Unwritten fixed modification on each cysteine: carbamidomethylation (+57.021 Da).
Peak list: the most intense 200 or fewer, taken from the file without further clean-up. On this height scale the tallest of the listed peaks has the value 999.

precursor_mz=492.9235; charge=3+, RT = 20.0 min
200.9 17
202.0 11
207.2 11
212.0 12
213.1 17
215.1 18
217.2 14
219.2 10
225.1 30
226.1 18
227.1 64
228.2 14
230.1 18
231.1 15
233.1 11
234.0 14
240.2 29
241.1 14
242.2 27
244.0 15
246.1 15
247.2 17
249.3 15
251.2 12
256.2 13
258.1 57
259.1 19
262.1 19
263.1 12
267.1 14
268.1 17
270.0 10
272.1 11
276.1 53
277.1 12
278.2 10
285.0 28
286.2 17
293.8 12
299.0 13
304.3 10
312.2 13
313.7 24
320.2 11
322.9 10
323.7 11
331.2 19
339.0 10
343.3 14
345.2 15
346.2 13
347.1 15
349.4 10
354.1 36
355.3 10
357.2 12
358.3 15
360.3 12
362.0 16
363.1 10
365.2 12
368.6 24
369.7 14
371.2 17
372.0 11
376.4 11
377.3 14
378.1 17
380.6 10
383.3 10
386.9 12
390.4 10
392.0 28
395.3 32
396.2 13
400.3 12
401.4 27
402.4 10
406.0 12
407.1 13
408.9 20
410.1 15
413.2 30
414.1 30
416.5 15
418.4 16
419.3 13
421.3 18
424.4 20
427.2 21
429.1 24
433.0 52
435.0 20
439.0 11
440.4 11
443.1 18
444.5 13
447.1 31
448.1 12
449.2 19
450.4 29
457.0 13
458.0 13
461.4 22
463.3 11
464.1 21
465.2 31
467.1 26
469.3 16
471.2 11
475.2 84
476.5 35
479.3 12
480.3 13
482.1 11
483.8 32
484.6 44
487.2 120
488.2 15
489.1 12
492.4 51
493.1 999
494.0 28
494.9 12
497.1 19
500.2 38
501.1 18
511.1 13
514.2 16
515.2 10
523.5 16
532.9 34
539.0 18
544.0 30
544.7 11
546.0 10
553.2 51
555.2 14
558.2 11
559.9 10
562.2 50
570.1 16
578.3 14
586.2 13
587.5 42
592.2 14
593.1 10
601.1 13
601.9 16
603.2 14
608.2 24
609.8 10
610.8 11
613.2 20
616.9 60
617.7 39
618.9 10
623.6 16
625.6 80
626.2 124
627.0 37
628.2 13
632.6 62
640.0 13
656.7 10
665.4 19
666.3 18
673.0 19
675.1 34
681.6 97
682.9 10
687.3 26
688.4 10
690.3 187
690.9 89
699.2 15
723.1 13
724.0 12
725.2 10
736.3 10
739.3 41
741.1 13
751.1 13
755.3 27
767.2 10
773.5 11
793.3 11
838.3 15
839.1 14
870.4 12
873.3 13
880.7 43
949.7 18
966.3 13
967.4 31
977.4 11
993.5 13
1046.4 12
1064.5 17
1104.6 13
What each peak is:
- 690.3: y(11) 2+
- 626.2: y(10) 2+
- 487.2: precursor-H2O 3+
- 475.2: y(8)-NH3 2+ or y(8)-H2O 2+
- 227.1: b(2)
- 276.1: y(2)
- 433.0: b(7) 2+
- 500.2: y(4)
- 532.9: b(9) 2+
- 483.8: y(8) 2+
- 413.2: y(3)
- 608.2: b(5)
- 613.2: y(5)
- 371.2: y(6) 2+
- 1064.5: b(9)
- 977.4: b(8)
- 736.3: b(6)
Peptide call: PEQRPQQISHEK [secure, 99%]
Mods: none; Chemical formula: C62H101N21O21; Error: +0.4 ppm; Backbone bonds with an ion: 9 of 11; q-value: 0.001; Source protein: Polyketide synthase PksL (pksL, Q05470); Residues: 4066-4077; Observed mass: 1475.749 Da; Residues the ladder does not order: Q3-R4, E11-K12

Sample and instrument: Species sampled: Bacillus subtilis subsp. subtilis NCIB 3610 = ATCC 6051 = DSM 10. Sample conditions: strain: NCIB 3610; material: pellicle biofilm cells; time: 28 h. Cleavage enzyme: trypsin. Spectra were acquired by HCD fragmentation. MS2 resolution: low (0.5 m/z tolerance).